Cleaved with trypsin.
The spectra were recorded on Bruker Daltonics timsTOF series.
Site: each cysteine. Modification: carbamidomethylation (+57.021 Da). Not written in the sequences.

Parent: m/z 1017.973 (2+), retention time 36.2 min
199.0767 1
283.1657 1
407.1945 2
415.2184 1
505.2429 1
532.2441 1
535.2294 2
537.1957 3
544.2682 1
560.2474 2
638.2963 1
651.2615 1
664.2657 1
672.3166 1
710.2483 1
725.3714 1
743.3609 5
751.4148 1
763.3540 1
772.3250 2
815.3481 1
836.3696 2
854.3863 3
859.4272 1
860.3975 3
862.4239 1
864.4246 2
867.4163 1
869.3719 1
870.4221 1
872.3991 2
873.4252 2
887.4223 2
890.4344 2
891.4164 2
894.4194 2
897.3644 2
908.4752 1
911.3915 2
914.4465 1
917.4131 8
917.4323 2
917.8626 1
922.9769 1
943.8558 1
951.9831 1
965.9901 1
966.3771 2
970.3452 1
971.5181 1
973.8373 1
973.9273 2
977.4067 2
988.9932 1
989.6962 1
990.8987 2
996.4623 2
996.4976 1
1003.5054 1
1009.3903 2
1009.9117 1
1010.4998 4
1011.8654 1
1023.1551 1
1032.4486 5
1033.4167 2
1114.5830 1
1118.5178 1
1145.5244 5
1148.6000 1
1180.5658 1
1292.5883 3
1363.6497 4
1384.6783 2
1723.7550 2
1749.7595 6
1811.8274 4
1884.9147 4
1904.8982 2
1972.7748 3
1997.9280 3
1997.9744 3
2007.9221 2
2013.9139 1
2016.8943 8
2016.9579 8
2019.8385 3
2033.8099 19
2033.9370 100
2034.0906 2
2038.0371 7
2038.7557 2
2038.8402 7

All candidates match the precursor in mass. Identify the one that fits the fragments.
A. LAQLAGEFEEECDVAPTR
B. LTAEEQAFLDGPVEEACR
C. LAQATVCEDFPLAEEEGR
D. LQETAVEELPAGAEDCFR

B, which is LTAEEQAFLDGPVEEACR. Looking at matched b and y ions, we get 0 for A, 17 for B, 1 for C and 0 for D.

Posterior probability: 99%
Annotated peaks: [(415.2184, "b4"), (535.2294, "y4"), (544.2682, "b5"), (638.2963, "y11-NH3(2+)"), (664.2657, "y5"), (672.3166, "b6"), (743.3609, "b7"), (763.3540, "y6"), (860.3975, "y7"), (862.4239, "a8"), (872.3991, "b8-H2O"), (890.4344, "b8"), (917.4131, "y8"), (1003.5054, "b9"), (1032.4486, "y9"), (1118.5178, "b10"), (1145.5244, "y10"), (1292.5883, "y11"), (1363.6497, "y12"), (1749.7595, "y15")]